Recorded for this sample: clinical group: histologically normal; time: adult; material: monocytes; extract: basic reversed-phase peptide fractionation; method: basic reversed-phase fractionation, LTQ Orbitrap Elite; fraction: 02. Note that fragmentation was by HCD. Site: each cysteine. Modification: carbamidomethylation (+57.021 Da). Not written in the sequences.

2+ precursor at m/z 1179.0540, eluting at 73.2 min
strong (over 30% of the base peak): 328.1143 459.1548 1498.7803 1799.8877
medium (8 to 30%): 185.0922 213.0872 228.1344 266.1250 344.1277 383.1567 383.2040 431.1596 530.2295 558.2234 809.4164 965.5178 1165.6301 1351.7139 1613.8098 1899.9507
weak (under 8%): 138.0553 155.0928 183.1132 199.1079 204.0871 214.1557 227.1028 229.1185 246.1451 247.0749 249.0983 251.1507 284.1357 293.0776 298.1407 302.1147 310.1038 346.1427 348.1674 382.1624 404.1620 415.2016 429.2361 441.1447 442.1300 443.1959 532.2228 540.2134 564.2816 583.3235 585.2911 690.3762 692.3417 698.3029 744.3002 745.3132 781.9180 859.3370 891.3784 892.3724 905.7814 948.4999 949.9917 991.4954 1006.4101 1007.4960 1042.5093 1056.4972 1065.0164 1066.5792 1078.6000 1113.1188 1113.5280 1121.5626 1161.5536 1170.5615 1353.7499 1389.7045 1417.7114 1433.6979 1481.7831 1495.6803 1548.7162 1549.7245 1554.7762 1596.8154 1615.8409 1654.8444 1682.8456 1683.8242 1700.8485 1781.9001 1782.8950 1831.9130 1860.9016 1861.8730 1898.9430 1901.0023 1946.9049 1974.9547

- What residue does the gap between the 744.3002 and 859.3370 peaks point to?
  The gap equals 115.0368 and corresponds to aspartate (D), which has a residue mass of 115.0269.

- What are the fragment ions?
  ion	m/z
a2	185.0922
internal PE-CO	199.1079
b2	213.0872
internal PE	227.1028
y2-H2O	228.1344
y2-NH3	229.1185
y2	246.1451
internal DM	247.0749
internal LH	251.1507
internal HQ	266.1250
internal WD	302.1147
b3-H2O	310.1038
b3	328.1143
internal PDM	344.1277
internal DMV	346.1427
y3	383.2040
a4	431.1596
b4-H2O	441.1447
internal PDMV	443.1959
b4	459.1548
a5	530.2295
internal DMVW	532.2228
b5-H2O	540.2134
b5	558.2234
internal PESLH	564.2816
y5	583.3235
internal PESLHQ	692.3417
b6	744.3002
y7	809.4164
b7	859.3370
y8	965.5178
y9	1078.6000
y10	1165.6301
y11	1351.7139
y12	1498.7803
y13	1613.8098
y14	1799.8877
y15	1898.9430
y15 13C	1899.9507

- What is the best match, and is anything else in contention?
  DPDMVWDFWSLRPESLHQV
Confidence: 0.99
Competing matches: none found

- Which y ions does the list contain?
  y2, y3, y5, y7, y8, y9, y10, y11, y12, y13, y14 and y15.